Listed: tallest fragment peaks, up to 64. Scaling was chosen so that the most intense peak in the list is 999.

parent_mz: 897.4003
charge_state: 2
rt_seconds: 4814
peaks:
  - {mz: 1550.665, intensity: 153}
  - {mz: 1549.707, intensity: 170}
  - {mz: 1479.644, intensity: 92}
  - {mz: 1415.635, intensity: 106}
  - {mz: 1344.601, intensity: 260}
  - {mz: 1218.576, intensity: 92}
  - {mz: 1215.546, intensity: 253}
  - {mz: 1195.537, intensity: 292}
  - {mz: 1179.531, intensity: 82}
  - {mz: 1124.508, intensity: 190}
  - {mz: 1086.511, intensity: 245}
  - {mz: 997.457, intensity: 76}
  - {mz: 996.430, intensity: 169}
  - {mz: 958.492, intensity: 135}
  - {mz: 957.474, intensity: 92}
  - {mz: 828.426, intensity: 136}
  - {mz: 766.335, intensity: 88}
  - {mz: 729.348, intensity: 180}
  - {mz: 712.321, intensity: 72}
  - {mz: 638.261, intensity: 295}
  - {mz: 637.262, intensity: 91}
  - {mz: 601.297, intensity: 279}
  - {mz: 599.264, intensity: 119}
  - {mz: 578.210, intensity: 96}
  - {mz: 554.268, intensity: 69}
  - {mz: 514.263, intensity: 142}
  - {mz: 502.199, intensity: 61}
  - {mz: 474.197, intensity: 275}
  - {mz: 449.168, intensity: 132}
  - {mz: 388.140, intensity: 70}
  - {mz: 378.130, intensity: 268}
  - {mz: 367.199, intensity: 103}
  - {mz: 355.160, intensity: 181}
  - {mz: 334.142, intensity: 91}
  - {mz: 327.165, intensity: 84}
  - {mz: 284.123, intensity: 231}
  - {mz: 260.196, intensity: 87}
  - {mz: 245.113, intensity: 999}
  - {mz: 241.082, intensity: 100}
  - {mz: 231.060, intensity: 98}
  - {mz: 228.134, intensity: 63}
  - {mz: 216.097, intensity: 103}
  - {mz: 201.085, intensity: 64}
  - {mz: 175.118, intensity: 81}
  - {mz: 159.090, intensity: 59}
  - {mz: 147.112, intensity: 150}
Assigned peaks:
y2 245.113
y6 599.264
b6 766.335
b8 996.430
b9 1124.508
b10 1195.537
b14 1549.707
int. PAD 284.123
int. APAD 355.160
imm W 159.090
Plausible peptides:
  KGC(cam)YWAMVQAPADAPE, 90%
Error: -2.9 ppm
Intensity explained: 34%
Bonds covered: 5 of 15
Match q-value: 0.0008
Observed mass: 1792.786 Da

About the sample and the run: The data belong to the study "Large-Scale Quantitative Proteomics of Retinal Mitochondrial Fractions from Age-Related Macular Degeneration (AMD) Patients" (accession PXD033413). Species: Homo sapiens. Enzyme used for proteolysis: trypsin. Mass spectrometer: Orbitrap Fusion Lumos.